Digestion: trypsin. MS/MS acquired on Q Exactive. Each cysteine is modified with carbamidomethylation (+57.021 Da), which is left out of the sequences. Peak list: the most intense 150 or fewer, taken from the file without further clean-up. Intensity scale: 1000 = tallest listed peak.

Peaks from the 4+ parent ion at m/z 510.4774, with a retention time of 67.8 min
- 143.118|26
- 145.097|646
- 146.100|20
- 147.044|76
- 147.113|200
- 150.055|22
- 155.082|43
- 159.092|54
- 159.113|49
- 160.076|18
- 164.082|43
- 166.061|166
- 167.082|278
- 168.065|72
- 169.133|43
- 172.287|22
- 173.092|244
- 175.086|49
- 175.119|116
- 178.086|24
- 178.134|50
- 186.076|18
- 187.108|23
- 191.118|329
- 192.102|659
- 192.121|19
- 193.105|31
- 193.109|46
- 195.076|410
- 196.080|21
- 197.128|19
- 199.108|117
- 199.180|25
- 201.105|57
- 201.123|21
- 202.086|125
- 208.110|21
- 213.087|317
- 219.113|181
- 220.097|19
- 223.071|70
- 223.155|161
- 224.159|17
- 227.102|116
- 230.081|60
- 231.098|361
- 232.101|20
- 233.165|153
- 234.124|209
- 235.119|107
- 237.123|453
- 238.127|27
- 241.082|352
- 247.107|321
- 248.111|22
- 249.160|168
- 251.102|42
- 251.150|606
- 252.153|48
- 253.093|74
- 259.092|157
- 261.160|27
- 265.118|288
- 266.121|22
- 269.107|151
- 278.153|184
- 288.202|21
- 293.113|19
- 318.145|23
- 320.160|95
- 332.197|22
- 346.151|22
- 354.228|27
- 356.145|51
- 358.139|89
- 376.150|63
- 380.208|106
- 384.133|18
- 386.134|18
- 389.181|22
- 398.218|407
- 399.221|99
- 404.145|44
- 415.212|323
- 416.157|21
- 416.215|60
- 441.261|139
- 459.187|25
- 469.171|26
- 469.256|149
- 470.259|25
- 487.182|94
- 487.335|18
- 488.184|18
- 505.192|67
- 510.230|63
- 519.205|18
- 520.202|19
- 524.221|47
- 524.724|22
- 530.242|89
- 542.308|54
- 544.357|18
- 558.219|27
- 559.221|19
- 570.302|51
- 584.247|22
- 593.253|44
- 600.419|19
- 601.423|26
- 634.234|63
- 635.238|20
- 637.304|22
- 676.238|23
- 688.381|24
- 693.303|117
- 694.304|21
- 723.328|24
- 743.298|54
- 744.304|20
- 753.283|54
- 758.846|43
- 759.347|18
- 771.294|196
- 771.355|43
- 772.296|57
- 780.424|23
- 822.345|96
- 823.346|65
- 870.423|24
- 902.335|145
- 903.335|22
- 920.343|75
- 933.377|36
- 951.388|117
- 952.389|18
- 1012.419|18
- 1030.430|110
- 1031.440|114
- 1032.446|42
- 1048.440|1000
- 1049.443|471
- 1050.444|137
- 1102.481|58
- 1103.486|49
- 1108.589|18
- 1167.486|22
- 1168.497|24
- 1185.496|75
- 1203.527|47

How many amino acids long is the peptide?
A total of 16 residues.

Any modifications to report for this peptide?
No, none.

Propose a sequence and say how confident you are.
EEYTAFLHPEEYDHMK
ID confidence: near certain
Competing matches: none found

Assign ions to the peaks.
147.113 [y1], 208.110 [y3^2], 231.098 [a2], 232.101 [a2 iso1], 241.082 [b2-18], 259.092 [b2], 278.153 [y2], 320.160 [int. TAF], 332.197 [int. AFL], 356.145 [int. PEE], 384.133 [int. DHM], 398.218 [int. FLH], 399.221 [int. FLH iso1], 404.145 [b3-18], 415.212 [y3], 416.157 [int. YDH], 416.215 [y3 iso1], 469.256 [int. AFLH], 470.259 [int. AFLH iso1], 505.192 [b4-18], 519.205 [int. PEEY], 530.242 [y4], 584.247 [y9-18^2], 593.253 [y9^2], 634.234 [int. PEEYD], 635.238 [int. PEEYD iso1], 693.303 [y5], 694.304 [y5 iso1], 723.328 [y11^2], 758.846 [y12^2], 759.347 [y12^2 iso1], 771.294 [int. PEEYDH], 772.296 [int. PEEYDH iso1], 822.345 [y6], 823.346 [y6 iso1], 933.377 [y7-18], 951.388 [y7], 952.389 [y7 iso1], 1030.430 [y8-18], 1031.440 [y8-18 iso1], 1032.446 [y8-18 iso2], 1048.440 [y8], 1049.443 [y8 iso1], 1050.444 [y8 iso2], 1167.486 [y9-18], 1168.497 [y9-18 iso1], 1185.496 [y9]

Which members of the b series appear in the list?
b2.

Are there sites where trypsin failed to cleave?
None were missed.

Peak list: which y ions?
y1, y2, y3, y4, y5, y6, y7, y8, y9, y11 and y12.